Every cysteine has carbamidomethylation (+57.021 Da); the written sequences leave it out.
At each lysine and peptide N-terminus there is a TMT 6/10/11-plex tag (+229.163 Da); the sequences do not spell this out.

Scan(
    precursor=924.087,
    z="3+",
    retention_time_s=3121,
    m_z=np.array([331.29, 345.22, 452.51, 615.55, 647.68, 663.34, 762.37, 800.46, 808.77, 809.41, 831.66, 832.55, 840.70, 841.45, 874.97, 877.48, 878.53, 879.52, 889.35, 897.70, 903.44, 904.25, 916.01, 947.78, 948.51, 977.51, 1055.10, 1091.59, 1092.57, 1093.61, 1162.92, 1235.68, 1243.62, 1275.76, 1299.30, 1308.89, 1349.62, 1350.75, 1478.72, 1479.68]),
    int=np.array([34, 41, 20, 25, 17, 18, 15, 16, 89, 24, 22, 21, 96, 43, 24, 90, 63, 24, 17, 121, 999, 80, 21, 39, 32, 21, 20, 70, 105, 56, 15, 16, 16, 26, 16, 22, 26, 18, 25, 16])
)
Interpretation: SMSQVDVDSGIENM[+15.9949]EVDENDRR
Match confidence: 90%
Close rivals: none in contention
PTMs: oxidation on M14; Molecular formula: C106[13C]4H181N32[15N]O46S2; Theoretical neutral mass: 2769.2384 Da; Matched intensity: 70%; Backbone bonds with an ion: 8 of 21; Protein match: Ubiquitin conjugation factor E4 B (UBE4B, O95155); Observed mass: 2769.239 Da; Residues the ladder does not order: S1-Q4, V5-D6, S9-G10, I11-E15, V16-D17, E18-D20
Peak annotations: 331.29 is y2 | 345.22 is y5(2+) | 663.34 is b4 | 840.70 is y14(2+) | 877.48 is b6 | 878.53 is b6 M+1 | 897.70 is y15(2+) | 903.44 is y7 | 904.25 is y7 M+1 | 947.78 is y16(2+) | 948.51 is a7 | 1091.59 is b8 | 1235.68 is b10 | 1275.76 is y10-18

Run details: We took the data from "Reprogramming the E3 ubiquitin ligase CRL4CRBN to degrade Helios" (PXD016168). The sample under study is from Homo sapiens. Recorded for this sample: run type: fraction series; strain: Jurkat; material: cells; health: T-cell acute lymphoblastic leukemia cell line; time: 4 hours; tmt channels: vehicle (DMSO) x3, ALV1 1 µM, ALV2 1 µM; fraction: 23. The protease here was trypsin. Fragmentation: CID; instrument: Orbitrap Fusion Lumos. Fragments were measured at unit resolution, so match them within 0.5 m/z.